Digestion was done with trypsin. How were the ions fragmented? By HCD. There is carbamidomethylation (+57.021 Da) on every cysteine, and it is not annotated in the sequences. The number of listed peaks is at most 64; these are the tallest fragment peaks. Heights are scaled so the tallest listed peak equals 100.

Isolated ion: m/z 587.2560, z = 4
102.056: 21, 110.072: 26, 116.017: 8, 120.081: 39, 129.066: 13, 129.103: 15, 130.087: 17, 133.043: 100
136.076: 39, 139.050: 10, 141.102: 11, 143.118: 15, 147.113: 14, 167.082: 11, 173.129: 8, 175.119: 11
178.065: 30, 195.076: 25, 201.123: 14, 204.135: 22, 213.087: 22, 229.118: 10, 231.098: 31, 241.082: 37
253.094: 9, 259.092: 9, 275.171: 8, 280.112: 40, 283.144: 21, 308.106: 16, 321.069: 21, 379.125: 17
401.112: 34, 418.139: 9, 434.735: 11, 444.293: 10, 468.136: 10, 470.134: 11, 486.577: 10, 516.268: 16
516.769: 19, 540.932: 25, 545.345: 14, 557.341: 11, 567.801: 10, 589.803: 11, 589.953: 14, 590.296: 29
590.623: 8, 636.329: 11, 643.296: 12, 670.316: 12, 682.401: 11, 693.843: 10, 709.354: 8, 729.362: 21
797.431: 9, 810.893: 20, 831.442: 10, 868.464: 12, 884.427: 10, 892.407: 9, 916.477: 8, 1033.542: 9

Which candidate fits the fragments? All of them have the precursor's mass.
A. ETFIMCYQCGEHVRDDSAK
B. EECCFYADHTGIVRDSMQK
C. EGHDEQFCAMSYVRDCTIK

B: EECCFYADHTGIVRDSMQK.

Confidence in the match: 0.99
Explained peaks: 102.056 a1 | 110.072 immonium H | 120.081 immonium F | 129.103 y1-H2O | 130.087 y1-NH3 | 133.043 immonium C(cam) | 136.076 immonium Y | 147.113 y1 | 231.098 a2 | 241.082 b2-H2O | 259.092 b2 | 275.171 y2 | 401.112 b3-H2O | 468.136 internal CCF | 486.577 y13^3+ | 540.932 y14^3+ | 567.801 y10^2+ | 589.953 y15^3+ | 636.329 y11^2+ | 643.296 y16^3+ | 693.843 y12^2+ | 729.362 y13^2+ | 810.893 y14^2+ | 884.427 y15^2+ | 1033.542 y9